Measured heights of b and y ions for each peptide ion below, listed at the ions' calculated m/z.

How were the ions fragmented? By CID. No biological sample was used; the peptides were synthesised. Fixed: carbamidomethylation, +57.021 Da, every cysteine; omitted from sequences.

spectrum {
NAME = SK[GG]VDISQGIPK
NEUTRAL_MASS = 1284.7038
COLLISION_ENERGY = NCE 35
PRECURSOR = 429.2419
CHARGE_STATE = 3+
ProductMz & Intensity & label \\
929.469 & 0.050 & b8 \\
857.473 & 0.020 & y8 \\
744.389 & 0.100 & b6 \\
742.446 & 0.030 & y7 \\
657.357 & 0.280 & b5 \\
629.362 & 0.240 & y6 \\
570.306 & 0.270 & b10²⁺ \\
544.273 & 0.200 & b4 \\
542.330 & 0.440 & y5 \\
521.780 & 1.000 & b9²⁺ \\
478.774 & 0.300 & y9²⁺ \\
465.238 & 0.140 & b8²⁺ \\
436.727 & 0.070 & b7²⁺ \\
429.246 & 0.010 & b3 \\
414.271 & 0.870 & y4 \\
372.698 & 0.490 & b6²⁺ \\
371.727 & 0.710 & y7²⁺ \\
357.250 & 0.220 & y3 \\
330.177 & 0.220 & b2 \\
329.182 & 0.180 & b5²⁺ \\
315.184 & 0.750 & y6²⁺ \\
272.640 & 0.080 & b4²⁺ \\
271.668 & 0.230 & y5²⁺ \\
244.166 & 0.660 & y2 \\
215.126 & 0.080 & b3²⁺ \\
147.113 & 0.060 & y1 \\
}

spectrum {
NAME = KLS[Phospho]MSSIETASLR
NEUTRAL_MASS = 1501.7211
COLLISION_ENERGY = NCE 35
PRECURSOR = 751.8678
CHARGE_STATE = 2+
ProductMz & Intensity & label \\
1374.633 & 0.030 & y12 \\
1328.617 & 0.050 & b12 \\
1261.549 & 0.220 & y11 \\
1215.533 & 0.030 & b11 \\
1128.501 & 0.090 & b10 \\
1094.551 & 0.780 & y10 \\
1057.464 & 0.070 & b9 \\
963.511 & 0.630 & y9 \\
956.416 & 0.140 & b8 \\
876.479 & 0.330 & y8 \\
827.373 & 0.080 & b7 \\
789.446 & 0.200 & y7 \\
714.289 & 0.360 & b6 \\
687.820 & 0.280 & y12²⁺ \\
676.362 & 1.000 & y6 \\
631.278 & 0.130 & y11²⁺ \\
627.257 & 0.160 & b5 \\
608.270 & 0.130 & b11²⁺ \\
564.754 & 0.120 & b10²⁺ \\
547.320 & 0.610 & y5 \\
540.225 & 0.040 & b4 \\
529.235 & 0.160 & b9²⁺ \\
482.259 & 0.030 & y9²⁺ \\
478.712 & 0.030 & b8²⁺ \\
446.272 & 0.140 & y4 \\
438.743 & 0.030 & y8²⁺ \\
414.190 & 0.120 & b7²⁺ \\
409.185 & 0.080 & b3 \\
395.227 & 0.040 & y7²⁺ \\
375.235 & 0.140 & y3 \\
357.648 & 0.060 & b6²⁺ \\
288.203 & 0.050 & y2 \\
242.186 & 0.130 & b2 \\
}

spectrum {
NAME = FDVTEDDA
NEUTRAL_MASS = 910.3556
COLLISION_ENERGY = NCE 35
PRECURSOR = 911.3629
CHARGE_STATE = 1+
ProductMz & Intensity & label \\
822.315 & 1.000 & b7 \\
764.294 & 0.020 & y7 \\
707.288 & 0.550 & b6 \\
649.268 & 0.170 & y6 \\
592.261 & 0.290 & b5 \\
550.199 & 0.230 & y5 \\
463.219 & 0.090 & b4 \\
449.151 & 0.060 & y4 \\
362.171 & 0.040 & b3 \\
320.109 & 0.030 & y3 \\
}

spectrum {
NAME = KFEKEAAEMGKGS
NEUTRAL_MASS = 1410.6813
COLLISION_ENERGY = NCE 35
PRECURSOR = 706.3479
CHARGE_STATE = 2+
ProductMz & Intensity & label \\
1283.594 & 0.120 & y12 \\
1136.525 & 0.090 & y11 \\
1121.530 & 0.250 & b10 \\
1064.508 & 0.220 & b9 \\
1007.483 & 0.120 & y10 \\
933.468 & 0.290 & b8 \\
879.388 & 0.130 & y9 \\
804.425 & 0.110 & b7 \\
750.345 & 0.090 & y8 \\
733.388 & 0.060 & b6 \\
679.308 & 0.140 & y7 \\
662.351 & 0.100 & b5 \\
653.827 & 0.290 & b12²⁺ \\
642.300 & 0.270 & y12²⁺ \\
625.316 & 1.000 & b11²⁺ \\
608.271 & 0.100 & y6 \\
568.766 & 0.020 & y11²⁺ \\
561.268 & 0.060 & b10²⁺ \\
533.308 & 0.080 & b4 \\
532.758 & 0.030 & b9²⁺ \\
504.245 & 0.020 & y10²⁺ \\
479.228 & 0.140 & y5 \\
405.213 & 0.040 & b3 \\
348.188 & 0.050 & y4 \\
291.166 & 0.030 & y3 \\
276.171 & 0.030 & b2 \\
}

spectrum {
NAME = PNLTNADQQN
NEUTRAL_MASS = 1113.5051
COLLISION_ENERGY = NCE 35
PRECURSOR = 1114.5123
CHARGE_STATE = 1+
ProductMz & Intensity & label \\
982.459 & 0.330 & b9 \\
903.417 & 0.100 & y8 \\
854.400 & 0.240 & b8 \\
790.333 & 0.100 & y7 \\
726.342 & 1.000 & b7 \\
689.285 & 0.240 & y6 \\
611.315 & 0.290 & b6 \\
575.242 & 0.010 & y5 \\
540.278 & 0.090 & b5 \\
426.235 & 0.070 & b4 \\
389.178 & 0.040 & y3 \\
325.187 & 0.020 & b3 \\
}

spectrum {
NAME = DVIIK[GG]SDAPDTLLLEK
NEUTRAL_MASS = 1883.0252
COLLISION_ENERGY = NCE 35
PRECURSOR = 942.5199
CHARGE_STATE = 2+
ProductMz & Intensity & label \\
1737.927 & 0.070 & b15 \\
1608.884 & 0.080 & b14 \\
1556.853 & 0.060 & y13 \\
1495.800 & 0.080 & b13 \\
1443.769 & 0.320 & y12 \\
1382.716 & 0.050 & b12 \\
1269.632 & 0.030 & b11 \\
1201.631 & 1.000 & y11 \\
1168.584 & 0.090 & b10 \\
1114.599 & 0.360 & y10 \\
999.572 & 0.380 & y9 \\
956.505 & 0.090 & b8 \\
928.535 & 0.550 & y8 \\
885.468 & 0.400 & b7 \\
869.467 & 0.020 & b15²⁺ \\
835.472 & 0.340 & y14²⁺ \\
831.482 & 0.030 & y7 \\
778.930 & 0.580 & y13²⁺ \\
770.441 & 0.130 & b6 \\
748.404 & 0.010 & b13²⁺ \\
722.388 & 0.360 & y12²⁺ \\
716.455 & 0.120 & y6 \\
691.862 & 0.010 & b12²⁺ \\
683.409 & 0.170 & b5 \\
635.320 & 0.020 & b11²⁺ \\
615.408 & 0.040 & y5 \\
584.796 & 0.020 & b10²⁺ \\
557.803 & 0.030 & y10²⁺ \\
527.282 & 0.020 & b9²⁺ \\
502.324 & 0.100 & y4 \\
441.271 & 0.110 & b4 \\
389.239 & 0.090 & y3 \\
328.187 & 0.170 & b3 \\
276.155 & 0.020 & y2 \\
}

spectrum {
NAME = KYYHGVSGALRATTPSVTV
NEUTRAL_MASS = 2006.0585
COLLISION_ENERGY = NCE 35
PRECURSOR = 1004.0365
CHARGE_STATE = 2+
ProductMz & Intensity & label \\
1715.907 & 0.040 & y17 \\
1552.844 & 0.220 & y16 \\
1505.786 & 0.250 & b14 \\
1415.785 & 0.610 & y15 \\
1404.738 & 0.120 & b13 \\
1358.764 & 0.140 & y14 \\
1303.691 & 0.100 & b12 \\
1259.695 & 0.550 & y13 \\
1232.653 & 0.110 & b11 \\
1172.663 & 0.260 & y12 \\
1115.642 & 0.060 & y11 \\
1076.552 & 0.080 & b10 \\
1044.605 & 0.130 & y10 \\
963.468 & 0.120 & b9 \\
945.497 & 0.680 & b18²⁺ \\
939.989 & 0.250 & y18²⁺ \\
931.521 & 0.220 & y9 \\
894.973 & 1.000 & b17²⁺ \\
892.431 & 0.050 & b8 \\
858.457 & 0.180 & y17²⁺ \\
845.439 & 0.180 & b16²⁺ \\
835.410 & 0.120 & b7 \\
801.923 & 0.050 & b15²⁺ \\
776.926 & 0.120 & y16²⁺ \\
775.420 & 0.030 & y8 \\
753.397 & 0.160 & b14²⁺ \\
748.378 & 0.210 & b6 \\
708.396 & 0.040 & y15²⁺ \\
704.383 & 0.050 & y7 \\
702.873 & 0.030 & b13²⁺ \\
652.349 & 0.060 & b12²⁺ \\
649.309 & 0.040 & b5 \\
630.351 & 0.020 & y13²⁺ \\
616.830 & 0.020 & b11²⁺ \\
603.335 & 0.070 & y6 \\
592.288 & 0.210 & b4 \\
522.806 & 0.010 & y10²⁺ \\
502.287 & 0.270 & y5 \\
466.264 & 0.020 & y9²⁺ \\
455.229 & 0.040 & b3 \\
}